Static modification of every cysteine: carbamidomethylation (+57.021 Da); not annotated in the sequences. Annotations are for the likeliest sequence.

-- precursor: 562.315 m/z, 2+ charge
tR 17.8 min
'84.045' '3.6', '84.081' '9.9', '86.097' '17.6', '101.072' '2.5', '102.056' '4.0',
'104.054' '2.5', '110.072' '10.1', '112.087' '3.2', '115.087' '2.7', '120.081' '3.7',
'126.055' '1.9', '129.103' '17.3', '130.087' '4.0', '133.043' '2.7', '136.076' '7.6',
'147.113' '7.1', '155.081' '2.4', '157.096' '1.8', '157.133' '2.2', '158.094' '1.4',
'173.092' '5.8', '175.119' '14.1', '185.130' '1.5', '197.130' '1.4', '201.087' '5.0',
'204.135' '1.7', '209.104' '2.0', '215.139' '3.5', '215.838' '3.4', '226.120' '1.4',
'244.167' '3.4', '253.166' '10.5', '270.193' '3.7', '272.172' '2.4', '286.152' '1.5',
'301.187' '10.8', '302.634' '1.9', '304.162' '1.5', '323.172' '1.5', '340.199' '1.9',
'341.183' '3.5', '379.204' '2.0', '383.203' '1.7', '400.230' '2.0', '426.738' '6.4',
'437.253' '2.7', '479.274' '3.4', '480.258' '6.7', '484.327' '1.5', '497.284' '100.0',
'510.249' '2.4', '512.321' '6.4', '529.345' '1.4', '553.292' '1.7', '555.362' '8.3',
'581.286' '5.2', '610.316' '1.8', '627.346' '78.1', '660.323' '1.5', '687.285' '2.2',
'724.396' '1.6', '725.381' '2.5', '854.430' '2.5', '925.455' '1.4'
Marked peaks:
  175.119 y1
  400.230 y3
  497.284 y4
  854.430 y7
  270.193 b2
  512.321 b4
  627.346 b5
  724.396 b6
  158.094 y1-NH3
  286.152 y2-NH3
  383.203 y3-NH3
  479.274 y4-H2O
  480.258 y4-NH3
  253.166 b2-NH3
  610.316 b5-NH3
  484.327 a4
  226.120 int PQ
  323.172 int PPQ
  84.045 immonium E-H2O
  86.097 immonium L/I
  101.072 immonium Q
  102.056 immonium E
  112.087 immonium R-NH3
What it could be:
- IRIEDPPQR [0.99]
Modified residues: none
Elemental formula: C48H82N16O15
Monoisotopic mass: 1122.6146 Da
Share of listed intensity explained: 62%
Backbone bonds with an ion: 5 of 8
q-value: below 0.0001
Organism: Echinococcus multilocularis
Measured neutral mass: 1122.615 Da

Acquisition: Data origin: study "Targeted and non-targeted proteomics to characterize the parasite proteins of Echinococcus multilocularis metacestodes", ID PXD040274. Source organism: Echinococcus multilocularis. Recorded for this sample: material: metacestode vesicle tissue; method: nanoLC C18, Q Exactive, data-dependent label-free. Proteins were digested with trypsin. Fragmentation by HCD.